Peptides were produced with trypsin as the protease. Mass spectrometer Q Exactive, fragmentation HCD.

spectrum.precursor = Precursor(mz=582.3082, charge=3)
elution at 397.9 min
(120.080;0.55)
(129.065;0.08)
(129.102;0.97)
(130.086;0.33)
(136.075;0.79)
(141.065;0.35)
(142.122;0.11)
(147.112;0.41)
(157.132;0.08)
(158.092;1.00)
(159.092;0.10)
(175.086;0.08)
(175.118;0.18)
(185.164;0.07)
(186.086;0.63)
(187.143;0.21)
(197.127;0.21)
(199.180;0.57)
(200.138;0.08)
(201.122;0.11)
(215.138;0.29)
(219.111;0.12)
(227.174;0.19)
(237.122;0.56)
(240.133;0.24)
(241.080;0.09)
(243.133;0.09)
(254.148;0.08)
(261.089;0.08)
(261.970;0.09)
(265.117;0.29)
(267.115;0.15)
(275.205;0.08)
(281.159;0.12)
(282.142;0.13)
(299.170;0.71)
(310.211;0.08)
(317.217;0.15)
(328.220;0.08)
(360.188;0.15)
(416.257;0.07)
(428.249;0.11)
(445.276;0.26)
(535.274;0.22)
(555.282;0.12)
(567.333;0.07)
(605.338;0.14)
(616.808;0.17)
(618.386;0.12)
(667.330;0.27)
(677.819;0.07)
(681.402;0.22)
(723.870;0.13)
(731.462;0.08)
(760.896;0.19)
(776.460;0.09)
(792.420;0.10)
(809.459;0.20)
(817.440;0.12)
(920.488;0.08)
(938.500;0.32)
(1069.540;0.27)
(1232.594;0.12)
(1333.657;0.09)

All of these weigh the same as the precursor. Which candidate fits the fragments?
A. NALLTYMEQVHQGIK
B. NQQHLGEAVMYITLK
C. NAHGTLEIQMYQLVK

NALLTYMEQVHQGIK, choice A.

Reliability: secure
Interpreted peaks: y1-H2O 129.10, y1-NH3 130.09, imm Y 136.08, y1 147.11, a2 158.09, b2 186.09, int LT-CO 187.14, int LT-H2O 197.13, int LL-CO 199.18, int LT 215.14, int LL 227.17, int TY-CO 237.12, int ME 261.09, int TY 265.12, b3-H2O 281.16, b3-NH3 282.14, b3 299.17, int LLT-H2O 310.21, y3 317.22, int LLT 328.22, y4-NH3 428.25, y4 445.28, y9++ 535.27, y10++ 616.81, y11++ 667.33, y6 681.40, y12++ 723.87, y7 809.46, y8-H2O 920.49, y8 938.50, y9 1069.54, y10 1232.59, y11 1333.66